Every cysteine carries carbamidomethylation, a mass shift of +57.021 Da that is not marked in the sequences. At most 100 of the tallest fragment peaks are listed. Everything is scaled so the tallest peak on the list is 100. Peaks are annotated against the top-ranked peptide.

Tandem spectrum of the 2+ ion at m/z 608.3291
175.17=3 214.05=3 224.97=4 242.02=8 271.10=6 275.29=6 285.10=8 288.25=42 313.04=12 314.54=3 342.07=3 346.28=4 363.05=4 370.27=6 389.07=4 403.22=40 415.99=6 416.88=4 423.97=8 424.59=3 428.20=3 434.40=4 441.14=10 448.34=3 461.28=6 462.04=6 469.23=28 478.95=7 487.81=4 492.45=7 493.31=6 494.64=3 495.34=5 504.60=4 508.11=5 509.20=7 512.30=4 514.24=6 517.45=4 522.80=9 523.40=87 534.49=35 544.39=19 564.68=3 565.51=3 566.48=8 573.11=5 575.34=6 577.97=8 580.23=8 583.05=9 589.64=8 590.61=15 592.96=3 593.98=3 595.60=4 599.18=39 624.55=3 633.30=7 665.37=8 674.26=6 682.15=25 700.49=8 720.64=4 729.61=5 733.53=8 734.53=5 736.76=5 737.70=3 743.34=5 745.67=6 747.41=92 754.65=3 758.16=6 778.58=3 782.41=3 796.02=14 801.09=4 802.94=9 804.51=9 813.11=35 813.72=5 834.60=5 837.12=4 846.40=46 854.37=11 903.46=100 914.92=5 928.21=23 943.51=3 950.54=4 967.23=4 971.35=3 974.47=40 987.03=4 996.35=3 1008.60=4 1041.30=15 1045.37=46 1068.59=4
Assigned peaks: 175.17 = y1 +R; 288.25 = y2 +L; 403.22 = y3 +D; 534.49 = y4 +M; 633.30 = y5 +V; 747.41 = y6 +N; 846.40 = y7 +V; 903.46 = y8 +G; 974.47 = y9 +A; 1045.37 = y10 +A; 523.40 = y10²⁺; 242.02 = b3 +AVA; 313.04 = b4 +A; 370.27 = b5 +G; 469.23 = b6 +V; 583.05 = b7 +N; 682.15 = b8 +V; 928.21 = b10 +MD; 1041.30 = b11 +L; 271.10 = y2-NH3; 665.37 = b8-NH3; 214.05 = a3; 285.10 = a4; 342.07 = a5; 441.14 = a6; 599.18 = p-H2O²⁺
Putative peptide: AVAAGVNVMDLR, secure
Mods: none
Formula: C51H90N16O16S
Intensity explained: 63%
Bond coverage: 10 of 11
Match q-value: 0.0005
Species: Oryza sativa
Precursor neutral mass: 1214.644 Da

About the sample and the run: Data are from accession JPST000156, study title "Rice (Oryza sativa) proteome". The sample under study is from Oryza sativa. Protease used: trypsin. For these measurements the instrument was LTQ Orbitrap. MS2 resolution: low (0.5 m/z tolerance).